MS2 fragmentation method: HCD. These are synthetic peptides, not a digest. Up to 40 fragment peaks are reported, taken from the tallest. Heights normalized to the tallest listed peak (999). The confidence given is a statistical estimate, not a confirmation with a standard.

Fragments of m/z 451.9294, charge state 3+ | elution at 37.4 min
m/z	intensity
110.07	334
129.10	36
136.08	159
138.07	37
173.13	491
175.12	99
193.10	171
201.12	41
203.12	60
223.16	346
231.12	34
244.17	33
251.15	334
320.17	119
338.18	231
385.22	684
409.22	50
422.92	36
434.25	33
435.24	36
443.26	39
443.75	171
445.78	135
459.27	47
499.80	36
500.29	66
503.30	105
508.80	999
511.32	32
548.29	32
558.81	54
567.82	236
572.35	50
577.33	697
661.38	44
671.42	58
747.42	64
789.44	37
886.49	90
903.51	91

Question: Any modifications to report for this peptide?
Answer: No modifications to list.

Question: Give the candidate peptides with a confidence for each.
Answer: SLHLPQLRFSR (99%)

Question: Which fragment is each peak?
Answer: immonium H (110.07), a2 (173.13), y1 (175.12), b2 (201.12), LH-CO internal (223.16), LH internal (251.15), b3-H2O (320.17), b3 (338.18), y9^3 (385.22), y3 (409.22), y10^3 (422.92), y7-H2O^2 (443.26), y7-NH3^2 (443.75), y8-H2O^2 (499.80), y8-NH3^2 (500.29), y8^2 (508.80), y4-NH3 (548.29), y9^2 (577.33), y5-NH3 (661.38), y6-NH3 (789.44), y7-NH3 (886.49), y7 (903.51)